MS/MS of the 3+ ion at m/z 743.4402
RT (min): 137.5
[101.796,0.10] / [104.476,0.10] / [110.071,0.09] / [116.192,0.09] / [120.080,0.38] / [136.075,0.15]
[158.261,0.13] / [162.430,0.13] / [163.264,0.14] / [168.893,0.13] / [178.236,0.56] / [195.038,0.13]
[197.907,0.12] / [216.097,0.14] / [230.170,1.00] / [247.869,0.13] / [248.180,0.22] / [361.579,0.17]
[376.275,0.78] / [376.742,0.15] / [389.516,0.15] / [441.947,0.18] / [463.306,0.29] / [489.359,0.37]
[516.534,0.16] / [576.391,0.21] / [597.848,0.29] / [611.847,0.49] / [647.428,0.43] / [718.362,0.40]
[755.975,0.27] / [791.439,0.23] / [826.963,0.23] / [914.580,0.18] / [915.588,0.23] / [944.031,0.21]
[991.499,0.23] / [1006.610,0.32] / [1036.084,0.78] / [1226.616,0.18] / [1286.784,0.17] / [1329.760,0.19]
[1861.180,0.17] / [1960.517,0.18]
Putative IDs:
#1 (+229.16)-LEMDK(+229.16)FPYVALSK(+229.16): strong, 95%
Calculated mass: 2227.2895 Da
Share of listed intensity explained: 46%
From protein: Alkaline phosphatase, tissue-nonspecific isozyme (ALPL, Q29486)
Taxon: Felis catus
Neutral mass: 2227.299 Da
Peak annotations: imm(F) 120.080; imm(Y) 136.075; intact tag 230.170; y1 376.275; y2 463.306; y3 576.391; b6²⁺ 611.847; y4 647.428; b4 718.362; y9²⁺ 755.975; b9²⁺ 791.439; b10²⁺ 826.963; y7 1006.610

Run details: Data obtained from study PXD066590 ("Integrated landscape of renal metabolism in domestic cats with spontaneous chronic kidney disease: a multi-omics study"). The sample under study is from Felis catus. Sample conditions: material: kidney cortex. The digest was prepared with trypsin. Run on Orbitrap Fusion Lumos.